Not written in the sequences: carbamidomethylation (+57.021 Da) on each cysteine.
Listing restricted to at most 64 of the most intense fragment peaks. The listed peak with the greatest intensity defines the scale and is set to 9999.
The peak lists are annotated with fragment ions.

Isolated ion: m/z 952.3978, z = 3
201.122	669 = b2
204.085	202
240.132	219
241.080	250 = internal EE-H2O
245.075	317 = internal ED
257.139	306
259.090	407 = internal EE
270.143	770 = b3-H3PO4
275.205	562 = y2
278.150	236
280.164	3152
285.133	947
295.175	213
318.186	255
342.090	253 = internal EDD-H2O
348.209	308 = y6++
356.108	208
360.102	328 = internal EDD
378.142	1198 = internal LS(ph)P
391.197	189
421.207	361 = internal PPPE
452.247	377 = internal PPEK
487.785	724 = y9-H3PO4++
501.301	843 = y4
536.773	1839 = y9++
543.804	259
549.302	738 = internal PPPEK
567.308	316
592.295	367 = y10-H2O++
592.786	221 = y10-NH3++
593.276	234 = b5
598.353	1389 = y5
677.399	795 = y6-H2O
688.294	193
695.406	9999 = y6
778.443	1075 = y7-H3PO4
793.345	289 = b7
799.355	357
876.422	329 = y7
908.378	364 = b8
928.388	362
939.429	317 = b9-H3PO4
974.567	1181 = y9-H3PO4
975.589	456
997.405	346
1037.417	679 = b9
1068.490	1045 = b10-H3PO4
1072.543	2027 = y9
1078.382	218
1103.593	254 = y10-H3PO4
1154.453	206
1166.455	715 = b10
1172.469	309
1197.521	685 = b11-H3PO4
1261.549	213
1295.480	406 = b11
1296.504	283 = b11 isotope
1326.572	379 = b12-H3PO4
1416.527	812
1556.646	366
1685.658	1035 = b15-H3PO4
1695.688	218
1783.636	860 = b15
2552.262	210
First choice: SLS(ph)PKAEDEEEEDDEPVT(ph)PPPEKK (98%)
Modifications: phosphorylation on S3 and phosphorylation on T18
Calculated mass: 2854.1722 Da
Bonds covered: 13 of 23
Precursor neutral mass: 2854.172 Da
Stretches of unproven order: S1-L2, S3-K5, A6-E7, E12-E15, P16-V17, P21-E22

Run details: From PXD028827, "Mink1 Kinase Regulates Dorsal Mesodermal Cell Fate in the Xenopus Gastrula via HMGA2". Species sampled: Xenopus tropicalis. Sample conditions: material: whole embryo lysate, soluble fraction; genotype: wild type; treatment: uninjected control; time: stage 11.5. For these measurements the instrument was LTQ Orbitrap Elite.